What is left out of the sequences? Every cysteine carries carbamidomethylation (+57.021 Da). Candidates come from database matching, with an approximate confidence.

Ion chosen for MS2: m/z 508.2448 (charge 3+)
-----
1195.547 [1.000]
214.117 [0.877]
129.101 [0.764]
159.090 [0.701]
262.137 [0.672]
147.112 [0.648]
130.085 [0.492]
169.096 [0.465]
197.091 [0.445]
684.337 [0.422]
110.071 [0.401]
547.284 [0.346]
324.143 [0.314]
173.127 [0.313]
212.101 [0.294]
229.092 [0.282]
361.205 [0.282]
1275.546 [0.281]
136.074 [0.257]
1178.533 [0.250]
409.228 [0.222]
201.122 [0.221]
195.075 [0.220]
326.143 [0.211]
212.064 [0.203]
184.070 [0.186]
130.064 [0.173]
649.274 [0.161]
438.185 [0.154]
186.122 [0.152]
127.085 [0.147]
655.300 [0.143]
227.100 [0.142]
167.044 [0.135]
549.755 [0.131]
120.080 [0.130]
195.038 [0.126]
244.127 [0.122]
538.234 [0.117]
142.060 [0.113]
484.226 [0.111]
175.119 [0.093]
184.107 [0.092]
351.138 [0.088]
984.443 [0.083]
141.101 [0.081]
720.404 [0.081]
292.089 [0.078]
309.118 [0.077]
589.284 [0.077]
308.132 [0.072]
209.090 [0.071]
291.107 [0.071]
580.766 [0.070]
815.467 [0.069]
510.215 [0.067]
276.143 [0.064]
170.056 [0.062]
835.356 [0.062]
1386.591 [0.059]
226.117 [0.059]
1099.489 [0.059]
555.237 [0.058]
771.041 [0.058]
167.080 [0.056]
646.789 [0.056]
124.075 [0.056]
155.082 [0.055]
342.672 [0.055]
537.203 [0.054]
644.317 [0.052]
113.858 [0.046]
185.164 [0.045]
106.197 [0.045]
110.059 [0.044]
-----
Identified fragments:
ion	m/z
y1+	147.112
y2+	262.137
y3+	361.205
y4+	547.284
y5+	684.337
y5++	342.672
y8++	549.755
y9+	1195.547
y10++	655.300
b2+	214.117
y1-H2O+	129.101
y1-NH3+	130.085
y2-H2O+	244.127
y7-NH3++	484.226
y9-NH3+	1178.533
y10-NH3++	646.789
b2-NH3+	197.091
a2+	186.122
int. NP-CO	184.107
int. NP	212.101
int. NN	229.092
int. WH	324.143
int. NNP	326.143
int. NWH	438.185
int. HWVD	538.234
int. PNNWH	649.274
int. PNNWHW	835.356
imm H	110.071
imm W	159.090
Top candidate: VNNPNNWHWVDK, 0.99
Modified residues: none
Chemical formula: C69H95N21O19
Explained intensity: 65%
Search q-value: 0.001
Measured neutral mass: 1521.713 Da
Cleavage: one end was not made by the enzyme

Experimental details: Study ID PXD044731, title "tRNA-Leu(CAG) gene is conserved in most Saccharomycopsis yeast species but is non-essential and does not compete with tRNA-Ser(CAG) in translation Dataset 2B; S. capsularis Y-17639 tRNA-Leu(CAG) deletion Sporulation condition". The analysed material came from Saccharomycopsis capsularis. The enzyme used for digestion was trypsin. The instrument used was Q Exactive. Charge deconvolution was applied to those fragments whose charge was readable.